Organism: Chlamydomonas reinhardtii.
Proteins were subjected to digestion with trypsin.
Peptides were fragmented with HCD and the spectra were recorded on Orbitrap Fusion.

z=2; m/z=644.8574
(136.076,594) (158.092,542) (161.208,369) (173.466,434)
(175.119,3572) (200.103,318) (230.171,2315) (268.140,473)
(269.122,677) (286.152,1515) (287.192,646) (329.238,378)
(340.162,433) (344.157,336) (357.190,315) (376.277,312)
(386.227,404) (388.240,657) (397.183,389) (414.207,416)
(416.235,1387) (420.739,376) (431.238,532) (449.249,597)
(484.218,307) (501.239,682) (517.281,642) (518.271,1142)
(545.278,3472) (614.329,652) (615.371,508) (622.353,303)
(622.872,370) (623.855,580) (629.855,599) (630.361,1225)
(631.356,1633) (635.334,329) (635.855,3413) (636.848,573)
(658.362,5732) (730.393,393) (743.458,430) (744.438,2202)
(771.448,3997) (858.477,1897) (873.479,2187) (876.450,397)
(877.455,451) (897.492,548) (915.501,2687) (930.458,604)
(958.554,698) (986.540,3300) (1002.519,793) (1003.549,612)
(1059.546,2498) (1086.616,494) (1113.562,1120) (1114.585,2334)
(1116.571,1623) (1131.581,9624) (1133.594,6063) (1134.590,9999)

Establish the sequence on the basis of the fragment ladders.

The precursor is at m/z 644.8574, its charge is 2+, and its neutral mass is 1287.700 Da.

y series | from C-terminus | start H2O + H+ (19.018):
y1 175.119: +156.101 = R
y 431.238: +256.119 = tentatively Q + Q
y 518.271: +87.033 = S
y 631.356: +113.085 = L/I
y 744.438: +113.082 = L/I
y 873.479: +129.041 = E
y 1002.519: +129.040 = E
Subtracting the last y ion from MH+: 286.19 = G with the terminal +229.16

b series, read from the N-terminus, beginning at a proton (1.007):
b1 287.192: +286.185 = G with the terminal +229.16
b2 416.235: +129.043 = E
b3 545.278: +129.043 = E
b4 658.362: +113.084 = L/I
b5 771.448: +113.086 = L/I
b6 858.477: +87.029 = S
b7 915.501: +57.024 = G
b8 986.540: +71.039 = A
b9 1114.585: +128.045 = Q
From the final b ion to the whole peptide (MH+ minus water): 156.11 = R

It matches [TMT6plex]-GEEIISGAQR, which is 1287.699 Da by calculation. The mass differences alone cannot distinguish L from I.

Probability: 99%
Peak identities:
658.362	b4
771.448	b5
175.119	y1
545.278	b3
635.855	p-H2O++
986.540	b8
915.501	b7
1114.585	b9
230.171	tag ion
744.438	y7
873.479	y8
858.477	b6
631.356	y6
286.152	y2-NH3
416.235	b2
518.271	y5
1002.519	y9
501.239	y5-NH3
388.240	a2
614.329	y6-NH3
287.192	b1
517.281	a3
897.492	b7-H2O
158.092	y1-NH3
431.238	y4
414.207	y4-NH3
344.157	internal SGAQ
200.103	internal AQ
357.190	y3-NH3